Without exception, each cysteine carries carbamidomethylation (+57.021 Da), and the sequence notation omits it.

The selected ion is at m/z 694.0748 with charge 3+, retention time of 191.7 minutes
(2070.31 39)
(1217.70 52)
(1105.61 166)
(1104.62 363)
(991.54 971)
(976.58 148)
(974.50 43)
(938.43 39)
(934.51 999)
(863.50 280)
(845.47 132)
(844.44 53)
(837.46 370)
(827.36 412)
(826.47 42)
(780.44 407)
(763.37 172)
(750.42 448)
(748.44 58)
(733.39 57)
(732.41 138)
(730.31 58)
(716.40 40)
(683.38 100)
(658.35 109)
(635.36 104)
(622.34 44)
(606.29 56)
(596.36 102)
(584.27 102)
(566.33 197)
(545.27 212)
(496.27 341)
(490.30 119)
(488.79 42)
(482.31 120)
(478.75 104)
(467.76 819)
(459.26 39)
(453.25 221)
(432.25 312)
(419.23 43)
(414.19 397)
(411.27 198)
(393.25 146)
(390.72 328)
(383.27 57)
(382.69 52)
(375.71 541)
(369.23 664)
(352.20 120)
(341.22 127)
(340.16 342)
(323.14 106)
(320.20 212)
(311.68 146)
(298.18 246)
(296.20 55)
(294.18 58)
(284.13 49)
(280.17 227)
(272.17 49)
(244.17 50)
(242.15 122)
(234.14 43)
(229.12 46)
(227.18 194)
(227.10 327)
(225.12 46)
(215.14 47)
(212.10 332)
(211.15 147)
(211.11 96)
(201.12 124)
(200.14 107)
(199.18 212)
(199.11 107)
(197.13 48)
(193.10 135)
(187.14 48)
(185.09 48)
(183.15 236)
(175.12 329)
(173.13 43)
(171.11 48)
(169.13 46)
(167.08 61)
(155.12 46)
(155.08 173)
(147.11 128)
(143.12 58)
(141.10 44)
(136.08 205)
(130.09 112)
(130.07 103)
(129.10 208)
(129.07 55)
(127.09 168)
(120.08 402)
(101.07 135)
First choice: PLSIPNQLLLGPGPSNLPPR 0.99
Formula: C95H158N26O26; Theoretical neutral mass: 2079.1841 Da; Cleavages seen: 16 of 19; Source protein: Alanine--glyoxylate aminotransferase (AGXT, P21549); Residues: 17-36; Neutral mass: 2079.203 Da; Residues whose order the peaks leave open: P1-L2, P5-Q7
Annotated peaks:
101.07: imm. Q
127.09: internal GP-CO
143.12: internal LG-CO
155.08: internal GP
167.08: internal PS-H2O
171.11: internal LG
173.13: internal LS-CO
175.12: y1+
183.15: a2+
185.09: internal PS
199.18: internal LL-CO
201.12: internal LS
211.15: b2+
212.10: internal PN
227.18: internal LL
242.15: internal QL
272.17: y2+
280.17: b3-H2O+
298.18: b3+
340.16: internal PNQ
352.20: y3-NH3+
369.23: y3+
383.27: a4+
390.72: y7++
393.25: b4-H2O+
411.27: b4+
419.23: y8++
453.25: internal IPNQ
467.76: y9++
482.31: y4+
490.30: b5-H2O+
496.27: y10++
566.33: internal PNQLL
596.36: y5+
683.38: y6+
732.41: b7-H2O+
733.39: b7-NH3+
750.42: b7+
780.44: y7+
826.47: y16-H2O++
837.46: y8+
863.50: b8+
934.51: y9+
974.50: y10-NH3+
976.58: b9+
991.54: y10+
1104.62: y11+
1217.70: y12+

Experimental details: Taxon: Homo sapiens. Sample details: method: Q Exactive, LC-MS/MS. Proteolysis: trypsin. Fragment ions were generated by HCD.